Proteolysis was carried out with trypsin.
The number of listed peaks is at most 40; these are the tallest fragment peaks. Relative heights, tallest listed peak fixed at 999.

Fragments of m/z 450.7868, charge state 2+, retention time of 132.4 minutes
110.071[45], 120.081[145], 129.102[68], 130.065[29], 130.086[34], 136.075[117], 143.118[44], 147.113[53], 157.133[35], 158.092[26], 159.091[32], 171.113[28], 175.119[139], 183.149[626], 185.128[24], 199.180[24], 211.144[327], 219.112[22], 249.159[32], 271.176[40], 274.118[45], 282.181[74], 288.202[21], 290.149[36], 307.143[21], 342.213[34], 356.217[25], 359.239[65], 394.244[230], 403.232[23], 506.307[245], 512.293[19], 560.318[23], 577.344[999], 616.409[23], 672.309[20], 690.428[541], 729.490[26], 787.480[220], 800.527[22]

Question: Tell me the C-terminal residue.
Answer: Arginine, symbol R.

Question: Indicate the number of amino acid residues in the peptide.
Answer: The peptide has 8 residues.

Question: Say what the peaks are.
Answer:
  175.12 y1
  288.20 y2
  359.24 y3
  506.31 y4
  577.34 y5
  690.43 y6
  787.48 y7
  394.24 y7++
  211.14 b2
  158.09 y1-NH3
  271.18 y2-NH3
  342.21 y3-NH3
  560.32 y5-NH3
  183.15 a2
  157.13 internal IA-CO
  185.13 internal IA
  219.11 internal AF
  282.18 internal PIA
  290.15 internal AFA
  403.23 internal IAFA
  120.08 immonium F

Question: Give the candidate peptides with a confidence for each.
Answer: LPIAFALR
Confidence: 99%

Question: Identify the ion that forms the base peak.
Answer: The peak at m/z 577.344 is assigned to y5, which represents the last 5 residues (AFALR), charge 1+.

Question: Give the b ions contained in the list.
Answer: b2.

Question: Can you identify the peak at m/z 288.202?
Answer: The signal at m/z 288.202 is annotated y2: the last 2 residues (LR), charge 1+.

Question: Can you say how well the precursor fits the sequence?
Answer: Theoretical m/z = 450.7869, thus error = -0.3 ppm.